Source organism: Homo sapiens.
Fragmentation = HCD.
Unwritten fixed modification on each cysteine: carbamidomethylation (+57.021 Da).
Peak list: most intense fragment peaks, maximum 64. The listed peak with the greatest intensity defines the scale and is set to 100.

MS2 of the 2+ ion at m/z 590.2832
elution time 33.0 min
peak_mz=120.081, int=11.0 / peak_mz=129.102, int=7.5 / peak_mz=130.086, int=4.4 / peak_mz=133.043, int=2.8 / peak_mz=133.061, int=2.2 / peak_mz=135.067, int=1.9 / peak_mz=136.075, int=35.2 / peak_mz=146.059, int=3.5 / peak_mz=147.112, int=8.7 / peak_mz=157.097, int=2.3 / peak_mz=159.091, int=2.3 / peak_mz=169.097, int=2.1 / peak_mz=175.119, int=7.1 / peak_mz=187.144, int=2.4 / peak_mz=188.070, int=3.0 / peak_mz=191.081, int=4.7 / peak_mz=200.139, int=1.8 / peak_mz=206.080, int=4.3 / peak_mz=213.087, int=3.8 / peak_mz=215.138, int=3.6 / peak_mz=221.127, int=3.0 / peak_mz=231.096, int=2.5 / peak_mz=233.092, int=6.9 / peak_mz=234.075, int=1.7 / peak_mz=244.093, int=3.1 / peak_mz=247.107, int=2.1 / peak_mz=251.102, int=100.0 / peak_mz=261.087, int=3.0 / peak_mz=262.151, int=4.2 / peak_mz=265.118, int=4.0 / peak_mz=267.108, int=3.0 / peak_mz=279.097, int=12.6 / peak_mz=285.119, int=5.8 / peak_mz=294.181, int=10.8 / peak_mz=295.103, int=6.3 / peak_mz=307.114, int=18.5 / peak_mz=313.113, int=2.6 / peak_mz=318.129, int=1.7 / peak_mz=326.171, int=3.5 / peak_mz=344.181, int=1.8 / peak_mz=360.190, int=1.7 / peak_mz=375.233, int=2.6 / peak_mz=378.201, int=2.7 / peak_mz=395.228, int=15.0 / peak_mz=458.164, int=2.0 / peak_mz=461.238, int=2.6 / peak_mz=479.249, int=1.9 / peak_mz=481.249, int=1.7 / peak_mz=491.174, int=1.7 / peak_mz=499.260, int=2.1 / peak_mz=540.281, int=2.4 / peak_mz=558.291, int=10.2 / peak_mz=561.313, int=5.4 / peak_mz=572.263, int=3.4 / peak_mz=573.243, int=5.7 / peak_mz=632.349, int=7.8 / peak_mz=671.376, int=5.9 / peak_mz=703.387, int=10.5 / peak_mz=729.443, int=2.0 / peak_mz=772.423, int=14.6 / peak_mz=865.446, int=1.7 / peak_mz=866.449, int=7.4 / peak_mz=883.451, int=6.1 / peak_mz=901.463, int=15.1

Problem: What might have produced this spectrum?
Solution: DYETLYTFK
Confidence: near certain, 99%
Runners-up: none in contention

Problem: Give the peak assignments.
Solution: {"F immonium": 120.081, "y1-H2O": 129.102, "y1-NH3": 130.086, "Y immonium": 136.075, "y1": 147.112, "internal-TL-CO": 187.144, "internal-ET-H2O": 213.087, "internal-TL": 215.138, "internal-ET": 231.096, "internal-YT-H2O": 247.107, "a2": 251.102, "b2-H2O": 261.087, "internal-YT": 265.118, "b2": 279.097, "y2": 294.181, "internal-ETL-H2O": 326.171, "internal-ETL": 344.181, "y3-NH3": 378.201, "y3": 395.228, "internal-TLYT": 479.249, "b4-H2O": 491.174, "y4-H2O": 540.281, "y4": 558.291, "y5": 671.376, "y6": 772.423, "y7-H2O": 883.451, "y7": 901.463}